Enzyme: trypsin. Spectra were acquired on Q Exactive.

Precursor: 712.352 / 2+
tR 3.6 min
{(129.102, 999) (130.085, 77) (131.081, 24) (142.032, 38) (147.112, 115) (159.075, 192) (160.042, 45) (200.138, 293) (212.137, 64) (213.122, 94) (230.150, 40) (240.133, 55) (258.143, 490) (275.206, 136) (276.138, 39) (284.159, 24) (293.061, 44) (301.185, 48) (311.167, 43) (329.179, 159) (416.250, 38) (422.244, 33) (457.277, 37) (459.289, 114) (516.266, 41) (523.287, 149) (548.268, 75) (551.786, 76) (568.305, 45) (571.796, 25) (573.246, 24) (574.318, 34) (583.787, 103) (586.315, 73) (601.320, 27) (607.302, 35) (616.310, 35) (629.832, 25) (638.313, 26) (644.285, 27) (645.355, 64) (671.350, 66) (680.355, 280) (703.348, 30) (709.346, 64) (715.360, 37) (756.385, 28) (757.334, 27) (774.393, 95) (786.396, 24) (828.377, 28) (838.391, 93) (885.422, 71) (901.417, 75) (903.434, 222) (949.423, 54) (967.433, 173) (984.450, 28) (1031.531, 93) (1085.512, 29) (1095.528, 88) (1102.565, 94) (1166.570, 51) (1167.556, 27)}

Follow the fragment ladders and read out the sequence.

For precursor m/z 712.352 and charge 2+: neutral mass 1422.689 Da.

y ions: C-terminus first, starting mass water plus a proton (19.018):
y1 147.112: +128.094 = K
y2 275.206: +128.094 = K
y3 422.244: +147.038 = M(+15.99)
y4 523.287: +101.043 = T
y5 638.313: +115.026 = D
y6 709.346: +71.033 = A
y7 838.391: +129.045 = E
y8 967.433: +129.042 = E
y9 1095.528: +128.095 = K
y10 1166.570: +71.042 = A
Step from the final y ion to the whole peptide (MH+): 257.13 = perhaps A + W, or E + K (order unknown)

We read the b series from the N-terminus, starting from a proton (1.007):
b2 159.075: +158.068 = perhaps A + S, or G + T (order unknown)
b3 258.143: +99.068 = V
b4 329.179: +71.036 = A
b5 457.277: +128.098 = K
b6 586.315: +129.038 = E
b7 715.360: +129.045 = E
b8 786.396: +71.036 = A
b9 901.417: +115.021 = D

These steps get as far as (158.068 Da)VAKEEADTM(ox)KK, leaving the gaps open.

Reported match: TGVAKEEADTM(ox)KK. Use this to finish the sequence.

TG weighs 158.069, for the gap of 158.068.
Whole peptide: calculated 1422.702 Da, measured 1422.689.

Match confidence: confident
Peak assignments:
ion	m/z
y1-H2O	129.102
y1-NH3	130.085
a2	131.081
y1	147.112
b2	159.075
internal AK	200.138
a3	230.150
b3-H2O	240.133
b3	258.143
y2	275.206
internal M(ox)K	276.138
a4	301.185
b4-H2O	311.167
b4	329.179
y3	422.244
b5	457.277
y4-CH4SO	459.289
y9-CH4SO++	516.266
y4	523.287
y9++	548.268
y10-CH4SO++	551.786
b6-H2O	568.305
y5-CH4SO	574.318
y10++	583.787
b6	586.315
y5	638.313
y6-CH4SO	645.355
prec-CH4SO++	680.355
prec-H2O++	703.348
y6	709.346
b7	715.360
y7-CH4SO	774.393
b8	786.396
y7	838.391
b9	901.417
y8-CH4SO	903.434
y8-H2O	949.423
y8	967.433
b10-H2O	984.450
y9-CH4SO	1031.531
y9	1095.528
y10-CH4SO	1102.565
y10	1166.570